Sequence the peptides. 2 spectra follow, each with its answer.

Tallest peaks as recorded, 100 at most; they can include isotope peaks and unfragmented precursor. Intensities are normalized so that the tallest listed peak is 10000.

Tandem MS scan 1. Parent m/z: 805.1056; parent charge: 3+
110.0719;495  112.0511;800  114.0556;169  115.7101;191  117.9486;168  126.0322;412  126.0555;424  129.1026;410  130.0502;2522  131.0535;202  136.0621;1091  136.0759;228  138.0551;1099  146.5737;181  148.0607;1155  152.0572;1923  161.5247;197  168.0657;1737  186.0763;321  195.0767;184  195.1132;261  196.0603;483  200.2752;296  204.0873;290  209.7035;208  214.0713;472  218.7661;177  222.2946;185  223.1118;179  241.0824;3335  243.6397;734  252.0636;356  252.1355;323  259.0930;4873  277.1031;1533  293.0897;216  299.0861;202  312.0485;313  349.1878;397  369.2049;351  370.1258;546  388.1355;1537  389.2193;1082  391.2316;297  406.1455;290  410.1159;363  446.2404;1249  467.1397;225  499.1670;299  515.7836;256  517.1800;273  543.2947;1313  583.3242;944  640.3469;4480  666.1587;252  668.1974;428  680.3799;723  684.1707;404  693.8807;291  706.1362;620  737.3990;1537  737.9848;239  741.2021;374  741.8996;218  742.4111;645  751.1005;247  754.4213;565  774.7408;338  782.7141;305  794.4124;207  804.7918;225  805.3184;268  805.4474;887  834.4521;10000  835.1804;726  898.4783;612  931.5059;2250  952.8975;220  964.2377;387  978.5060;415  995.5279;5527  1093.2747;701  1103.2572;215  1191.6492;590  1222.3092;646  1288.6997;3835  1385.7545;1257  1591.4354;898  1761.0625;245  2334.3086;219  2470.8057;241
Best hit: PPPPPPPPGPPPPPVPSGPPGNNKK (0.99)
Modified residues: none
Calculated monoisotopic mass: 2412.2954 Da
Protein's organism: Exaiptasia diaphana
What each peak is: 834.4521 is b9; 995.5279 is y10; 640.3469 is y6-NH3; 1288.6997 is y13; 931.5059 is b10; 737.3990 is y7-NH3; 543.2947 is y5-NH3; 1385.7545 is y14; 446.2404 is internal-PPPPG; 389.2193 is b4; 583.3242 is b6; 243.6397 is y4-NH3^2; 680.3799 is b7; 898.4783 is y9; 1191.6492 is y12; 754.4213 is y7; 978.5060 is y10-NH3; 129.1026 is y1-H2O; 349.1878 is internal-PPPG; 369.2049 is y7-NH3^2; 252.1355 is internal-PPG; 391.2316 is internal-PPPV; 195.1132 is b2; 794.4124 is y8-NH3

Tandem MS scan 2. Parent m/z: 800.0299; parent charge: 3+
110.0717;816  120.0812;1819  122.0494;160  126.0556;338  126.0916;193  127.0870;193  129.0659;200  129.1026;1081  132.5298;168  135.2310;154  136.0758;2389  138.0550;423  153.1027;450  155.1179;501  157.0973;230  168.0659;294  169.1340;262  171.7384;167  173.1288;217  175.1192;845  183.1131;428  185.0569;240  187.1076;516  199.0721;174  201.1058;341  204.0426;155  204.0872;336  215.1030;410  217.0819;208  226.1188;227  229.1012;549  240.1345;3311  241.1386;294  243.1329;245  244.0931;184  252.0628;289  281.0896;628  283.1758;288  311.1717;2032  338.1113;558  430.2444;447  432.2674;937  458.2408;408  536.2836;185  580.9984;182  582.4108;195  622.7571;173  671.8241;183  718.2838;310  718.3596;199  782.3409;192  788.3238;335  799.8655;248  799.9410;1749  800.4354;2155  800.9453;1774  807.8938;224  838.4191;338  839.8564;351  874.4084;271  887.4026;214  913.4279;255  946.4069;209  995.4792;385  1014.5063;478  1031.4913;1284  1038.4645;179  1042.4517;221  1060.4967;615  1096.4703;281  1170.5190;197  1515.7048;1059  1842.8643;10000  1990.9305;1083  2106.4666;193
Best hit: S[Phospho]LGAFPMVSSTSSLDSFGDTRR (0.90)
Modified residues: phosphorylation on S1
Calculated monoisotopic mass: 2397.0672 Da
Protein's organism: Exaiptasia diaphana
What each peak is: 1842.8643 is y17; 240.1345 is b3-H3PO4; 311.1717 is b4-H3PO4; 120.0812 is F immonium; 1515.7048 is y14; 432.2674 is y3; 175.1192 is y1; 281.0896 is b2; 338.1113 is b3; 229.1012 is internal-PM; 187.1076 is internal-VS; 183.1131 is b2-H3PO4; 458.2408 is b5-H3PO4; 995.4792 is y18^2; 201.1058 is internal-PM-CO; 838.4191 is y7; 241.1386 is b3-H3PO4 iso1; 913.4279 is y17-NH3^2; 807.8938 is y15^2; 217.0819 is internal-DT; 129.0659 is internal-GA; 199.0721 is internal-DT-H2O

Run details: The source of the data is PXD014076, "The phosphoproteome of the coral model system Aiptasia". The sample material stems from Exaiptasia diaphana. Sample conditions: material: whole anemones; extract: TiO2 phosphopeptide enrichment after high pH fractionation. Protease: trypsin. Fragments with a clear isotope pattern were recalculated as singly charged ions.